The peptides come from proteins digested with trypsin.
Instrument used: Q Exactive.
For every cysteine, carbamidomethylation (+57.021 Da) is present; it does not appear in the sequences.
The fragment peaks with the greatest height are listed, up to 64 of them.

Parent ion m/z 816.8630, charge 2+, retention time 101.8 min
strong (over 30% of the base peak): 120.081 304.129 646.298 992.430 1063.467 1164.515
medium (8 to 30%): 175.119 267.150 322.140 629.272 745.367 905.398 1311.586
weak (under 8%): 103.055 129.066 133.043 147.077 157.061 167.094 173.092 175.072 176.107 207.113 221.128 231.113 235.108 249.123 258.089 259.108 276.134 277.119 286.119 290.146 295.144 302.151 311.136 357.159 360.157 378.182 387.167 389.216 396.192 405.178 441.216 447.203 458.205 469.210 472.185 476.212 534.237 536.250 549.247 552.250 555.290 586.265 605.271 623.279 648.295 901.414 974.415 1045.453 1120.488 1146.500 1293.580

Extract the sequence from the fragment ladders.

With a charge of 2+, the precursor at m/z 816.8630 amounts to 1631.711 Da as a neutral molecule.

y ladder, starting at 19.018 for water plus a proton, read from the C-terminus:
y1 175.119: +156.101 = R
y2 290.146: +115.027 = D
y3 389.216: +99.070 = V
y4 549.247: +160.031 = C(+57.02)
y5 646.298: +97.051 = P
y6 745.367: +99.069 = V
y7 905.398: +160.031 = C(+57.02)
y8 992.430: +87.032 = S
y9 1063.467: +71.037 = A
y10 1164.515: +101.048 = T
y11 1311.586: +147.071 = F
Whole peptide (MH+) minus the last y ion: 321.13 = an unread stretch

b ions: N-terminus first, starting mass one proton (1.007):
b2 175.072: +174.065 = maybe S + S
b3 322.140: +147.068 = F
b4 469.210: +147.070 = F

These steps get as far as {174.065}FFTASCVPCVDR, leaving the gaps open.

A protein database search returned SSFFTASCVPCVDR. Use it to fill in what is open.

SS accounts for the 174.065 gap (calc. 174.064).
Peptide mass: 1631.707 Da (calculated).

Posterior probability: 99%
Fragment matches: 120.081 is imm F; 133.043 is imm C(cam); 147.077 is a2; 157.061 is b2-H2O; 173.092 is TA internal; 175.072 is b2; 175.119 is y1; 207.113 is SF-CO internal; 221.128 is FT-CO internal; 231.113 is FT-H2O internal; 235.108 is SF internal; 249.123 is FT internal; 258.089 is PC internal; 267.150 is FF-CO internal; 290.146 is y2; 295.144 is FF internal; 304.129 is b3-H2O; 322.140 is b3; 357.159 is CVP internal; 378.182 is FFT-H2O internal; 389.216 is y3; 396.192 is FFT internal; 441.216 is a4; 469.210 is b4; 472.185 is PCVD internal; 549.247 is y4; 552.250 is b5-H2O; 623.279 is b6-H2O; 629.272 is y5-NH3; 646.298 is y5; 745.367 is y6; 905.398 is y7; 974.415 is y8-H2O; 992.430 is y8; 1045.453 is y9-H2O; 1063.467 is y9; 1146.500 is y10-H2O; 1164.515 is y10; 1293.580 is y11-H2O; 1311.586 is y11